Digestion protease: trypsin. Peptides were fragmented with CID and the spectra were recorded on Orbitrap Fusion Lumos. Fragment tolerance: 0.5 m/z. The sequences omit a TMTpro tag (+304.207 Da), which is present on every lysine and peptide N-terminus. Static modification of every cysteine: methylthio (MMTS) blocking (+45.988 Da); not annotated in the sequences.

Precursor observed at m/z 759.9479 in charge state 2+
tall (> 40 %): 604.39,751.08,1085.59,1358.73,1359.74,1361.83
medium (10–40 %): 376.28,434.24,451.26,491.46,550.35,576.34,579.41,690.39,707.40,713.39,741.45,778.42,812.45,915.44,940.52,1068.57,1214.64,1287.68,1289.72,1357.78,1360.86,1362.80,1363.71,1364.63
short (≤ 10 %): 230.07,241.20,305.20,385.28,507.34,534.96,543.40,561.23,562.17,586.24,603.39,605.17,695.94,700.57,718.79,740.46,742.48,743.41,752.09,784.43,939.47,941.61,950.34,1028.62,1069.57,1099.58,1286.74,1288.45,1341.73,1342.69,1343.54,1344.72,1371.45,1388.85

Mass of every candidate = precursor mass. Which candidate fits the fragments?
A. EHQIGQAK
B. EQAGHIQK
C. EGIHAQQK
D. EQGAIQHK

C, namely EGIHAQQK. Matched b and y fragment ions: 8 for A, 10 for B, 16 for C and 8 for D.

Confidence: 0.99
What each peak is:
mz,ion
751.08,p-H2O++
1085.59,y7+
604.39,b3+
915.44,y5+
741.45,b4+
778.42,y4+
707.40,y3+
434.24,b1+
812.45,b5+
451.26,y1+
1068.57,b7+
940.52,b6+
579.41,y2+
576.34,a3+
690.39,y3-NH3+
491.46,b2+
713.39,a4+
1069.57,b7+ M+1
742.48,b4+ M+1
543.40,y7++
941.61,b6+ M+1
586.24,b3-H2O+
784.43,a5+
1028.62,y6+